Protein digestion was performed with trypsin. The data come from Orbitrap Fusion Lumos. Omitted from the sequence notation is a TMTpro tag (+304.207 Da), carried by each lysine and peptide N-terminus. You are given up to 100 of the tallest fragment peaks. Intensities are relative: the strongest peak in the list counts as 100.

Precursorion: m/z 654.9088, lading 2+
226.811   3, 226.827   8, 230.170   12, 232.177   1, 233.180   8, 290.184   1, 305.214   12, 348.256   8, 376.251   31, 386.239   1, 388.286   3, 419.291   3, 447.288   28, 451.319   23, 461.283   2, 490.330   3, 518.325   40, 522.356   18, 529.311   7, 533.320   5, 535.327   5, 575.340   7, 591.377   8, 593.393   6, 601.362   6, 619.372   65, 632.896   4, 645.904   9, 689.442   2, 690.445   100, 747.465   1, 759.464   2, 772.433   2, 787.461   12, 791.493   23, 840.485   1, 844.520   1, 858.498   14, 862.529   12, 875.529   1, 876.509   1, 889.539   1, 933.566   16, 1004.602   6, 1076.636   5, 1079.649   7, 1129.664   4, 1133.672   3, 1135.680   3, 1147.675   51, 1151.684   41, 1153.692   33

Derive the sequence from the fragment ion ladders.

Taking the precursor at m/z 654.9088 with its charge of 2+, we get a neutral mass of 1307.803 Da.

The y series is read from the C-terminus and starts from water plus a proton (19.018):
y1 451.319: +432.301 = K(+304.21)
y2 522.356: +71.037 = A
y3 593.393: +71.037 = A
y4 690.445: +97.052 = P
y5 791.493: +101.048 = T
y6 862.529: +71.036 = A
y7 933.566: +71.037 = A
What is left from the last y ion to MH+: 375.24 = A with the terminal +304.21

b series, read from the N-terminus, starting from a proton (1.007):
b1 376.251: +375.244 = A with the terminal +304.21
b2 447.288: +71.037 = A
b3 518.325: +71.037 = A
b4 619.372: +101.047 = T
b6 787.461: +168.089 = possibly A + P
b7 858.498: +71.037 = A
The gap from the last b ion to the whole peptide (MH+, less water) is 432.30, which corresponds to K(+304.21)

Spectrum assigned to AAATPAAK (calc. 1307.806 Da).

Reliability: 99%
Peak assignments: 305.214: tag ion | 348.256: a1 | 376.251: b1 | 419.291: a2 | 447.288: b2 | 451.319: y1 | 490.330: a3 | 518.325: b3 | 522.356: y2 | 591.377: a4 | 593.393: y3 | 601.362: b4-H2O | 619.372: b4 | 645.904: p-H2O 2+ | 690.445: y4 | 759.464: a6 | 787.461: b6 | 791.493: y5 | 840.485: b7-H2O | 844.520: y6-H2O | 858.498: b7 | 862.529: y6 | 933.566: y7